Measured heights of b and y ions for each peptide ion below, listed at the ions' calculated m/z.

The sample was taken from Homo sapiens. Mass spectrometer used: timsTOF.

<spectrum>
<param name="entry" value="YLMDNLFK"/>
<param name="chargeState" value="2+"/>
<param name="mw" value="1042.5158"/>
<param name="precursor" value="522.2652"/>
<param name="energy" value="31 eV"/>
<mz_array>277.1547 294.1812 407.2653 521.3082 523.2221 636.3351 637.2650 750.3491 767.3756 880.4597</mz_array>
<intensity_array>13.2 10.3 14.6 10.8 13.0 8.7 4.6 12.1 100.0 12.8</intensity_array>
<ann>"b2" "y2" "y3" "y4" "b4" "y5" "b5" "b6" "y6" "y7"</ann>
</spectrum>

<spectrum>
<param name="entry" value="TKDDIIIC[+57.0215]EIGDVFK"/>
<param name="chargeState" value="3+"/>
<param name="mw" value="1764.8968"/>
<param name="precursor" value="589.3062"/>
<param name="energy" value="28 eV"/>
<mz_array>294.1812 345.1768 400.2316 460.2038 480.2469 484.2313 508.2766 540.7733 544.7682 565.2980 573.2878 678.3821 686.3719 799.4560 807.4247 810.4029 959.4866 967.4553 1080.5394 1088.5293</mz_array>
<intensity_array>15.6 9.5 22.2 26.0 14.7 17.0 11.4 20.8 38.8 40.0 100.0 62.9 62.0 47.5 12.9 34.4 9.6 25.1 13.5 7.7</intensity_array>
<ann>"y2" "b3" "b7++" "b4" "b8++" "y8++" "y4" "y9++" "b9++" "y5" "b5" "y6" "b6" "b7" "y7" "b14++" "b8" "y8" "y9" "b9"</ann>
</spectrum>

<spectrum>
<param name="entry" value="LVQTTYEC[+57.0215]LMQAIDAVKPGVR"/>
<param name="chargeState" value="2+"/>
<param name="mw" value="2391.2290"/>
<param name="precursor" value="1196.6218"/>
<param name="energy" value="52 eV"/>
<mz_array>428.2616 556.3566 655.4250 706.3770 954.5731 1397.7933</mz_array>
<intensity_array>79.0 55.6 100.0 95.1 54.3 43.2</intensity_array>
<ann>"y4" "y5" "y6" "b6" "y9" "y13"</ann>
</spectrum>

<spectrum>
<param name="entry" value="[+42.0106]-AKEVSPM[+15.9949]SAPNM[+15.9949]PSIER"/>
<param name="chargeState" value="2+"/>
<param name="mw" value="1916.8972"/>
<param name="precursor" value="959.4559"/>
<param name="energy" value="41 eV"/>
<mz_array>748.3658 862.4088 959.4503 959.4615 1361.6188</mz_array>
<intensity_array>18.6 34.9 100.0 90.7 31.2</intensity_array>
<ann>"y6" "y7" "b9" "y8" "y12"</ann>
</spectrum>

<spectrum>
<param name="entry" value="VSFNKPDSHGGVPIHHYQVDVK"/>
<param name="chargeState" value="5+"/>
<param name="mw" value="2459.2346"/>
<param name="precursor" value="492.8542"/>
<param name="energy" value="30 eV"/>
<mz_array>246.1812 337.1870 361.2082 448.2191 506.7460 513.2618 563.7675 588.3351 613.3016 618.3302 673.3668 724.8859 751.3985 788.3937 793.4153 875.4258 888.4574 894.4448 942.9712 1025.5164 1069.5061 1138.6003 1235.6531 1448.7645</mz_array>
<intensity_array>69.0 100.0 39.1 72.1 72.1 36.0 35.0 57.4 37.1 35.0 29.4 68.0 28.4 19.8 70.1 49.8 14.7 90.3 57.4 23.4 35.0 27.4 20.8 27.4</intensity_array>
<ann>"y2" "b6++" "y3" "b4" "b9++" "y8++" "b11++" "y5" "b12++" "y10++" "b6" "y13++" "y6" "b7" "y14++" "b8" "y7" "y16++" "y17++" "y8" "b10" "y9" "y10" "y13"</ann>
</spectrum>

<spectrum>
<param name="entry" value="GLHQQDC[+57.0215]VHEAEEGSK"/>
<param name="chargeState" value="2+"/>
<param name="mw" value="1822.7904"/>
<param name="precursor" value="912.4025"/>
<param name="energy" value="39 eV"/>
<mz_array>420.2089 436.2303 620.2886 679.3158 886.3901 938.4149 985.4585 1145.4891 1260.5161</mz_array>
<intensity_array>100.0 47.9 46.3 82.7 79.3 25.6 41.3 36.4 25.6</intensity_array>
<ann>"y4" "b4" "y6" "b6" "y8" "b8" "y9" "y10" "y11"</ann>
</spectrum>

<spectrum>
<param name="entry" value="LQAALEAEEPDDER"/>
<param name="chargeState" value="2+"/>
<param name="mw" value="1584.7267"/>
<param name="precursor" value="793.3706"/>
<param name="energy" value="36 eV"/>
<mz_array>242.1499 313.1870 384.2242 497.3082 626.3508 631.2682 760.3108 826.4305 889.3534 955.4731 960.3905 1089.4331 1202.5172 1273.5543 1344.5914</mz_array>
<intensity_array>54.9 72.9 33.3 39.6 100.0 64.0 64.0 82.0 52.2 60.4 62.2 31.5 37.8 38.7 46.9</intensity_array>
<ann>"b2" "b3" "b4" "b5" "b6" "y5" "y6" "b8" "y7" "b9" "y8" "y9" "y10" "y11" "y12"</ann>
</spectrum>